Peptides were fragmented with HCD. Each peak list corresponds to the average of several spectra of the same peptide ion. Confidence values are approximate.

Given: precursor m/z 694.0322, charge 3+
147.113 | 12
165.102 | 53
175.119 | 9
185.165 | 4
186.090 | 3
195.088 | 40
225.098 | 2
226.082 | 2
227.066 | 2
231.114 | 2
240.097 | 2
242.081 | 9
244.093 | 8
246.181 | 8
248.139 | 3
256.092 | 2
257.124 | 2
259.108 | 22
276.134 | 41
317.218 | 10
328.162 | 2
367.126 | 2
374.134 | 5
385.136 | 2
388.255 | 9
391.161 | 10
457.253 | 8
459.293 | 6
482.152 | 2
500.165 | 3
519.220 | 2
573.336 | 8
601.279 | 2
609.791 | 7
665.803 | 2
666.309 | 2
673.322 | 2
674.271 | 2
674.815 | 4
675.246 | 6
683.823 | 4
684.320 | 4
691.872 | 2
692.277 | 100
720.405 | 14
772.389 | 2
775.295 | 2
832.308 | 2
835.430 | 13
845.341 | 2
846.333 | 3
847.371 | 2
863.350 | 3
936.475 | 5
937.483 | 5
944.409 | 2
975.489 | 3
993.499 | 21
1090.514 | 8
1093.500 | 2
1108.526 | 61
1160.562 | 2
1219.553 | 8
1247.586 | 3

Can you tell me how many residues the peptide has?
It has 19 residues.

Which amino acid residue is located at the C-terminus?
K = lysine.

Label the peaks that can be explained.
y1 +K	147.113
y2 +V	246.181
y3 +A	317.218
y4 +A	388.255
y5 +A	459.293
y6 +N	573.336
y7 +F	720.405
y8 +D	835.430
y9 +T	936.475
y10 +G	993.499
y11 +D	1108.526
y10-18	975.489
y11-18	1090.514
y12-17	1219.553
y12-18(2+)	609.791
y13-17(2+)	683.823
internal NAA	257.124
internal NAAA	328.162
internal FQD	391.161
y13-17(2+) iso1	684.320
y9 iso1	937.483

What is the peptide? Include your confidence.
LREGIKFQDGTDFNAAAVK
Estimated confidence: secure, 99%